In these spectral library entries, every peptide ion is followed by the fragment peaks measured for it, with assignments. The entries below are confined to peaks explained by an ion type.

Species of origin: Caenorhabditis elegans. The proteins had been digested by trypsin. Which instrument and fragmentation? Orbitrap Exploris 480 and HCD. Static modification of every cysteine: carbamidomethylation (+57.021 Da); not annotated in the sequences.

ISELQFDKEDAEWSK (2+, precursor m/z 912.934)
<pre>
productMz:147.1127, h:44, annotation:y(1)
productMz:159.0909, h:59, annotation:imm W
productMz:183.1104, h:36, annotation:b(2)-H2O
productMz:234.1442, h:90, annotation:y(2)
productMz:312.1541, h:53, annotation:b(3)-H2O
productMz:420.2240, h:56, annotation:y(3)
productMz:443.2462, h:44, annotation:b(4)
productMz:620.2988, h:34, annotation:y(5)
productMz:683.3097, h:45, annotation:y(11)-NH3++
productMz:735.3196, h:49, annotation:y(6)
productMz:748.3571, h:38, annotation:y(12)++
productMz:833.3910, h:31, annotation:b(7)
productMz:856.3947, h:94, annotation:y(14)++
productMz:904.4289, h:70, annotation:precursor-NH3++
productMz:992.4659, h:32, annotation:y(8)
productMz:1107.5011, h:53, annotation:y(9)
productMz:1254.5619, h:100, annotation:y(10)
</pre>
Reliability: 99%

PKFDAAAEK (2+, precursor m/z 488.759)
<pre>
productMz:120.0801, h:4, annotation:imm F
productMz:129.1015, h:100, annotation:y(1)-H2O
productMz:130.0856, h:15, annotation:y(1)-NH3
productMz:147.1122, h:22, annotation:y(1)
productMz:226.1536, h:26, annotation:b(2)
productMz:258.1093, h:5, annotation:internal DAA
productMz:258.1440, h:12, annotation:y(2)-H2O
productMz:276.1525, h:7, annotation:y(2)
productMz:347.1902, h:6, annotation:y(3)
productMz:373.2213, h:5, annotation:b(3)
productMz:418.2267, h:4, annotation:y(4)
productMz:431.7176, h:5, annotation:y(8)-NH3++
productMz:440.2328, h:15, annotation:y(8)++
productMz:479.7543, h:3, annotation:precursor-H2O++
productMz:480.2440, h:4, annotation:precursor-NH3++
productMz:604.2950, h:13, annotation:y(6)
productMz:630.3225, h:4, annotation:b(6)
productMz:733.3517, h:3, annotation:y(7)-H2O
productMz:751.3574, h:73, annotation:y(7)
productMz:830.3937, h:5, annotation:b(8)
productMz:879.4531, h:23, annotation:y(8)
</pre>
Reliability: 99%